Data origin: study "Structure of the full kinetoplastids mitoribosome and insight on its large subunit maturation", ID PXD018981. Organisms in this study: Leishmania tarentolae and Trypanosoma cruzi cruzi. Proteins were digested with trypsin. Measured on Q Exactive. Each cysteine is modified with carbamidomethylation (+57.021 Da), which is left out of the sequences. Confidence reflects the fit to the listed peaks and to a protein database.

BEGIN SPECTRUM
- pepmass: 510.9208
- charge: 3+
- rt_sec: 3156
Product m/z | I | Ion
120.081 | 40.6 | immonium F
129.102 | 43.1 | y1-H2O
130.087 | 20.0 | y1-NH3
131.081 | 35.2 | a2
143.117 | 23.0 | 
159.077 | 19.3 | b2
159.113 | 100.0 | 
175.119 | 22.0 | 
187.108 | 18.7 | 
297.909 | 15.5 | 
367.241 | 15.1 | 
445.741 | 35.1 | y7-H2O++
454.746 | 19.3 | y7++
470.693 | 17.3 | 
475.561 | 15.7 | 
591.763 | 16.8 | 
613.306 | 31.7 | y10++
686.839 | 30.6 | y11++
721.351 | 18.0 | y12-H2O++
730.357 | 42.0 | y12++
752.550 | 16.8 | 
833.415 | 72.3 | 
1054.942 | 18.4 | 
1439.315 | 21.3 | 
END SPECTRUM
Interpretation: ASFTTDPLKEKQK and a calcium ion in place of two protons (+37.947 Da), position not fixed by the fragments [40%]
Neutral mass: 1529.741 Da